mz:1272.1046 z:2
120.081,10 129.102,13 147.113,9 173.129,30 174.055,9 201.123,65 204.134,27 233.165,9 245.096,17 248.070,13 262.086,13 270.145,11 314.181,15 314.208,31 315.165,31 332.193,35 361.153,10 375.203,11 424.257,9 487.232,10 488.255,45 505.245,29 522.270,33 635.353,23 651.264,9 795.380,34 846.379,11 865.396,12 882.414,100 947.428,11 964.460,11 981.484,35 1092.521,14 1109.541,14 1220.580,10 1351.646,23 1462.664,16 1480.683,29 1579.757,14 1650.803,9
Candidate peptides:
#1 TVLFNM(ox)GNAVENQQVSC(cam)LW(kyn)QGK, 90%
Theoretical neutral mass: 2542.1944 Da | Precursor error: +0.1 ppm | Share of listed intensity explained: 85% | Order not fixed by the main ion series: T1-V2, F4-N8, N12-Q13
Peaks accounted for: [(120.081, "immonium F"), (129.102, "y1-H2O"), (147.113, "y1"), (173.129, "a2"), (201.123, "b2"), (204.134, "y2"), (248.070, "internal SC(cam)"), (262.086, "internal NM(ox)"), (314.181, "y3-H2O"), (314.208, "b3"), (315.165, "y3-NH3"), (332.193, "y3"), (361.153, "internal SC(cam)L"), (375.203, "internal LFN"), (505.245, "y4-NH3"), (522.270, "y4"), (635.353, "y5"), (795.380, "y6"), (865.396, "y7-NH3"), (882.414, "y7"), (947.428, "b9-NH3"), (964.460, "b9"), (981.484, "y8"), (1092.521, "y9-NH3"), (1109.541, "y9"), (1220.580, "y10-NH3"), (1351.646, "y11"), (1462.664, "y12-H2O"), (1480.683, "y12"), (1579.757, "y13"), (1650.803, "y14")]

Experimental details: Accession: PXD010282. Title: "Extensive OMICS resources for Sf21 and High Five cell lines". Species in the dataset: Spodoptera frugiperda and Trichoplusia ni. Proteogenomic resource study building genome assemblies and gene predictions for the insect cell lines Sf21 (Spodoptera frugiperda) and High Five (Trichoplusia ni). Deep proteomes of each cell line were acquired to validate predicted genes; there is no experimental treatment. Sample conditions: strain: Sf21; material: cells; extract: tryptic peptides, high pH reversed-phase prefractionated; method: MaxQuant Andromeda peak list, HCD FTMS. Digest: trypsin. Fragment peaks have been charge-reduced to 1+ wherever their charge could be determined.